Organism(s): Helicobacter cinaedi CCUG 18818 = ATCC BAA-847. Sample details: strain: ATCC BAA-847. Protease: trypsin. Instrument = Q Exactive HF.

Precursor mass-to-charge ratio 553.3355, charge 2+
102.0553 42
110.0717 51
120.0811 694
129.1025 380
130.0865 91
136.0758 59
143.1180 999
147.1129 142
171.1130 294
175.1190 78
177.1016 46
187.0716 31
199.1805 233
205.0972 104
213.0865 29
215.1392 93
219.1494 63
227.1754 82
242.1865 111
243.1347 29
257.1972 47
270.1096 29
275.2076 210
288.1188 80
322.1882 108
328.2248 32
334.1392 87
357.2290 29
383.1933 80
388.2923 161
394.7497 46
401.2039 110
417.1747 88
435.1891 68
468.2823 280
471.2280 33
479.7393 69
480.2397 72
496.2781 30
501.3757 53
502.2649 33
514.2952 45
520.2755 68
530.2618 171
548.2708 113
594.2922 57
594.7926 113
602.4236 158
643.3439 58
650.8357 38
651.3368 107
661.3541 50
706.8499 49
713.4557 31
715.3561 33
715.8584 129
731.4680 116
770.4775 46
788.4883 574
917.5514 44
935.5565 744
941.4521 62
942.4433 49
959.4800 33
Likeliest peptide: AVFGETIIKK
Chance of being right: 0.99
Other possibilities: n/a
Precursor error: +1.9 ppm
Share of listed intensity explained: 76%
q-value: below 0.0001
Protein: UDP-3-O-acylglucosamine N-acyltransferase (lpxD, A0AAI8QG35)
Residues whose order the peaks leave open: A1-V2
Marked peaks:
102.06,imm. E
120.08,imm. F
129.10,y1-H2O
130.09,y1-NH3
143.12,a2
147.11,y1
171.11,b2
177.10,int(FG-CO)
187.07,int(GE)
199.18,int(II-CO)
205.10,int(FG)
215.14,int(TI)
227.18,int(II)
242.19,int(IK)
257.20,y2-H2O
270.11,int(GET-H2O)
275.21,y2
288.12,int(GET)
328.22,int(TII)
334.14,int(FGE)
357.23,y6-H2O²⁺
388.29,y3
394.75,y7²⁺
401.20,int(GETI)
435.19,int(FGET)
468.28,y8²⁺
501.38,y4
602.42,y5
713.46,y6-H2O
731.47,y6
770.48,y7-H2O
788.49,y7
917.55,y8-H2O
935.56,y8